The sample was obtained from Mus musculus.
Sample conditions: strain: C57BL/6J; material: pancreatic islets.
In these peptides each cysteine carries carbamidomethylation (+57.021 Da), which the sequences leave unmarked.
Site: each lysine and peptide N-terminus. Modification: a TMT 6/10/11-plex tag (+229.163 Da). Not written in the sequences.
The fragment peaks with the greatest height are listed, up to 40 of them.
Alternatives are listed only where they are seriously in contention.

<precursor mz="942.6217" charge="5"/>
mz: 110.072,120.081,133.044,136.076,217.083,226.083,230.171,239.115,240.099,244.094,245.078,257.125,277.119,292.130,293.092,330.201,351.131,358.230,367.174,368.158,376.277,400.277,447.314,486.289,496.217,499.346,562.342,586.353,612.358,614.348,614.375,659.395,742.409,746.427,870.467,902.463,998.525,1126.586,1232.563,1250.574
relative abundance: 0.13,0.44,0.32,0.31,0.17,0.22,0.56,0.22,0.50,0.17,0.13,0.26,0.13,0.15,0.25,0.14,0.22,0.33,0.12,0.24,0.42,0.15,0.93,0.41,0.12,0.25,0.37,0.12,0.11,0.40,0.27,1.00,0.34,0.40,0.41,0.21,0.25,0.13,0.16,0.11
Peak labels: no assignments
Candidate: not identified
Observed mass: 4708.072 Da